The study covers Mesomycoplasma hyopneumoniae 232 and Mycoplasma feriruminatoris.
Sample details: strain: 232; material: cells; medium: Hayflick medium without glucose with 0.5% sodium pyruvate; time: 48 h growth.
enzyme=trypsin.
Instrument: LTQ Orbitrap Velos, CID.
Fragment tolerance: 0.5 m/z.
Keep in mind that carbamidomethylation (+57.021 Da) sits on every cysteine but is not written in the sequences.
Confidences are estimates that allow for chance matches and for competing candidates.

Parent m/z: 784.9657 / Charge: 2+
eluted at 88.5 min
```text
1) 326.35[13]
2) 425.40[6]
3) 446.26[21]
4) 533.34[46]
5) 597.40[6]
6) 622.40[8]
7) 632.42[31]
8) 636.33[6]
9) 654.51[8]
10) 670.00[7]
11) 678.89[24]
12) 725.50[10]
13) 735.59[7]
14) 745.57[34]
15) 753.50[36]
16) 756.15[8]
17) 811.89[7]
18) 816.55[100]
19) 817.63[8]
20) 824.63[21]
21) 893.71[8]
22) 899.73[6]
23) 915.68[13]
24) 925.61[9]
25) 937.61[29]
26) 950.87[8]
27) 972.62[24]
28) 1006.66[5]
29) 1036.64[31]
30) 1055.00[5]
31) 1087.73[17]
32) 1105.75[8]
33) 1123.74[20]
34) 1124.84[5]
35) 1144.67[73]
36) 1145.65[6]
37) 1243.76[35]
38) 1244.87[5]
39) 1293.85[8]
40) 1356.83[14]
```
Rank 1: VIIVGDGVALVSGIEK
How sure: 0.99
Alternative assignments: none
Modifications: none
Error: -1.1 ppm
Bonds covered: 12 of 15
Protein match: ATP synthase subunit alpha (atpA, Q601Z7)
Species: Mesomycoplasma hyopneumoniae
Measured neutral mass: 1567.917 Da
Annotated peaks:
ion	m/z
b3	326.35
b4	425.40
y4	446.26
y5	533.34
b6	597.40
y13 2+	622.40
y6	632.42
b7-H2O	636.33
b7	654.51
y14-H2O 2+	670.00
y14 2+	678.89
a8	725.50
y7	745.57
b8	753.50
y8	816.55
y8 isotope	817.63
b9	824.63
y9	915.68
b10	937.61
y10	972.62
b11	1036.64
y11	1087.73
b12-H2O	1105.75
b12	1123.74
b12 isotope	1124.84
y12	1144.67
y12 isotope	1145.65
y13	1243.76
y13 isotope	1244.87
b14	1293.85
y14	1356.83